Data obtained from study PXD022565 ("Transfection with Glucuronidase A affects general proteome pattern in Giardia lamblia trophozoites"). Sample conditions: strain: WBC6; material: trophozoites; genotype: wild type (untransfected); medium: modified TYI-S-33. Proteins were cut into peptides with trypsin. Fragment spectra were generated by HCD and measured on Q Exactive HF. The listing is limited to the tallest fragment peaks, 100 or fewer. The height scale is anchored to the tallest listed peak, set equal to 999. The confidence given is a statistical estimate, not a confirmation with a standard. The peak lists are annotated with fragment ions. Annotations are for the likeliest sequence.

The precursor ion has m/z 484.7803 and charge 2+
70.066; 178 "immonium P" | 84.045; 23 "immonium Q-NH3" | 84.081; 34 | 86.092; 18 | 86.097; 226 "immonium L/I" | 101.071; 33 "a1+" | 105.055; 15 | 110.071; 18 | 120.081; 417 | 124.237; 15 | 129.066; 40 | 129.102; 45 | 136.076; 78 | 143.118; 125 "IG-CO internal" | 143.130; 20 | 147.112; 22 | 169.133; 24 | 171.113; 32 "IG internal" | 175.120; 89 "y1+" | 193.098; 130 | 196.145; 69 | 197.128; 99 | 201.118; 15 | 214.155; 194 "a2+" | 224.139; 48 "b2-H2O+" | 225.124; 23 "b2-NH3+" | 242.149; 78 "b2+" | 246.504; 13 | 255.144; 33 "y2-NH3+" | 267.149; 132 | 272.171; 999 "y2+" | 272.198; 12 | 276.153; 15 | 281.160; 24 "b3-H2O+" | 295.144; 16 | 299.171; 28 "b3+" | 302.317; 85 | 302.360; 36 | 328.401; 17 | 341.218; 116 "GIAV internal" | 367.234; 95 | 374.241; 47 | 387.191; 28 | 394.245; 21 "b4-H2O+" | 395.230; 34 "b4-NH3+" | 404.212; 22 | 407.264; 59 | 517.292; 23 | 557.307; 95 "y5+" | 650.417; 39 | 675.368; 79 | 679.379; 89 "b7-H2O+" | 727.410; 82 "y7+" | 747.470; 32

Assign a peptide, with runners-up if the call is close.
QIGIAVDPR [very strong, 99%]

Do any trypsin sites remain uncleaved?
None present.